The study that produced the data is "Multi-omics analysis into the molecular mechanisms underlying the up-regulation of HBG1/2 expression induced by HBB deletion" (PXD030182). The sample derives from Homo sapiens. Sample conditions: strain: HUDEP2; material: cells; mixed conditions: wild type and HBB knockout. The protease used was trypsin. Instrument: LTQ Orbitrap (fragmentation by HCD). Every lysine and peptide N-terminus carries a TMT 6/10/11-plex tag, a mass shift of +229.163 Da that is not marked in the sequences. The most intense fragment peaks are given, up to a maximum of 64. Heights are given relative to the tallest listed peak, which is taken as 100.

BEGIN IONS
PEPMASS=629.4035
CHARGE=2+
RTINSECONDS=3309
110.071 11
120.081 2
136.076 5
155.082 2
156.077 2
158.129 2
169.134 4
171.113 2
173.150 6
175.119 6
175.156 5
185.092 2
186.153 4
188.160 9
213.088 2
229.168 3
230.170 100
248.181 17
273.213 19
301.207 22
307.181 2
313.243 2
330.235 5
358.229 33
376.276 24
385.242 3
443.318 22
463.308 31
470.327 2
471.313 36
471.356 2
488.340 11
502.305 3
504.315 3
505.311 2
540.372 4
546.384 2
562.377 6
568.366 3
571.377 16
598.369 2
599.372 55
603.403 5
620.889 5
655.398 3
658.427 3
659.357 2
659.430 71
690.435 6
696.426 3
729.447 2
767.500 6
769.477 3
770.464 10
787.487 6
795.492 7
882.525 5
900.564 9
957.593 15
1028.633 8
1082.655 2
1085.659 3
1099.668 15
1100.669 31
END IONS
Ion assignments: GL internal at 171.113, tag ion at 230.170, a1 at 273.213, b1 at 301.207, a2 at 330.235, b2 at 358.229, y1 at 376.276, y5-H2O++ at 385.242, a3 at 443.318, y2 at 463.308, b3 at 471.313, y3 at 562.377, a4 at 571.377, b4 at 599.372, precursor-NH3++ at 620.889, y4 at 659.430, b5 at 696.426, a6 at 767.500, y5-H2O at 769.477, y5-NH3 at 770.464, y5 at 787.487, b6 at 795.492, b7 at 882.525, y6 at 900.564, y7 at 957.593
Peptide call: AGLQPVSK
Reliability: firm
Theoretical neutral mass: 1256.7858 Da
Precursor mass error: +5.3 ppm
Backbone bonds with an ion: 7 of 7
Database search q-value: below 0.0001
Protein match: Nucleic acid dioxygenase ALKBH1 (ALKBH1, Q13686)
Measured neutral mass: 1256.792 Da
Order not fixed by the main ion series: none